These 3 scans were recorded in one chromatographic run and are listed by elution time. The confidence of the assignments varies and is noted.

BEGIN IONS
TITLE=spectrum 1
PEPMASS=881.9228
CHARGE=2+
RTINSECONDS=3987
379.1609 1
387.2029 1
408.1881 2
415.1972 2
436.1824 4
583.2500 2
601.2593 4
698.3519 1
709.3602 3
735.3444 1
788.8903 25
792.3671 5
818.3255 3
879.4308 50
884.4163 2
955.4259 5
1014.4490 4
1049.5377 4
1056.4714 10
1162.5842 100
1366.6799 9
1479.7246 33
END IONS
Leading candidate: EGPP(ox)GFP(ox)GLP(ox)GPP(ox)GPP(ox)GR, 30%; or none of these, 70%
Fragment annotation:
379.1609 b4-H2O
415.1972 int. PP(ox)GF
436.1824 b5-H2O
583.2500 b6-H2O
601.2593 b6
709.3602 y7
788.8903 y16++
879.4308 y9
884.4163 b9
1049.5377 y11
1162.5842 y12
1366.6799 y14
1479.7246 y15

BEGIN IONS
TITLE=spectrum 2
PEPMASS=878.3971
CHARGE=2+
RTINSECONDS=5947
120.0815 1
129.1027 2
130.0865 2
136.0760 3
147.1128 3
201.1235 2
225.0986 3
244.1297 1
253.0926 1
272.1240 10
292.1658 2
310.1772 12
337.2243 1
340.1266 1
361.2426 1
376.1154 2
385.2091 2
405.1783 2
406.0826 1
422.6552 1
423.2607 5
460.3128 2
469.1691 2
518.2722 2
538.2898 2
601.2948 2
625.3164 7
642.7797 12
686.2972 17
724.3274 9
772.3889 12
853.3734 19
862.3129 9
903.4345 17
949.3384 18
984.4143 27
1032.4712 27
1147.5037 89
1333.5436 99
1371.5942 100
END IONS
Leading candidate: (carb)-DLISHDEMFSDIYK, 90%
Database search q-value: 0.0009; Protein match: Translationally-controlled tumor protein (TPT1, P13693); Residues: 6-19
Fragment annotation:
120.0815 F immonium
129.1027 y1-H2O
130.0865 y1-NH3
136.0760 Y immonium
147.1128 y1
201.1235 int. IS
225.0986 int. SH
244.1297 a2
253.0926 int. HD
272.1240 b2
292.1658 y2-H2O
310.1772 y2
340.1266 int. SHD
376.1154 int. DEM
385.2091 b3
423.2607 y3
469.1691 int. SHDE
538.2898 y4
625.3164 y5
642.7797 y10++
686.2972 y11++
724.3274 b6
772.3889 y6
853.3734 b7
903.4345 y7
984.4143 b8
1032.4712 y8
1147.5037 y9
1333.5436 b11
1371.5942 y11

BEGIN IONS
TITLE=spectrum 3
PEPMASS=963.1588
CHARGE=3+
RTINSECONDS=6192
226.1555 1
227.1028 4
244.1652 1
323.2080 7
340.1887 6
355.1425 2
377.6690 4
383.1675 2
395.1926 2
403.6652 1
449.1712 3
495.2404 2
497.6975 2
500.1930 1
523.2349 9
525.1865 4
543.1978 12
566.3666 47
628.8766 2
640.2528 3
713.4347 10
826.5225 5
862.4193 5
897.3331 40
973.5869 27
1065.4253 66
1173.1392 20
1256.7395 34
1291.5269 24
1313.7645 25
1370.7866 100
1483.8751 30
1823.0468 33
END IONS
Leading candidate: (carb)-THTC(cam)PPC(cam)PAPELLGGPSVFLFPPKPK, 90%
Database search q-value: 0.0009
Fragment annotation:
226.1555 y2-H2O
227.1028 int. PE
244.1652 y2
323.2080 int. PPK
340.1887 int. PEL
355.1425 int. C(cam)PP
383.1675 b3
395.1926 int. PAPE
449.1712 b7++
497.6975 b8++
523.2349 int. PPC(cam)PA
525.1865 b4-H2O
543.1978 b4
566.3666 y5
628.8766 y11++
640.2528 b5
713.4347 y6
826.5225 y7
897.3331 b7
973.5869 y8
1065.4253 b9
1173.1392 y22++
1256.7395 y11
1291.5269 b11
1313.7645 y12
1370.7866 y13
1483.8751 y14
1823.0468 y17

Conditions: The sample was obtained from Homo sapiens. Sample details: clinical group: ovarian cancer metastasis; extract: ECM enrichment, urea solubilization, trypsin digest. Proteolysis was carried out with trypsin. These spectra were measured on Q Exactive.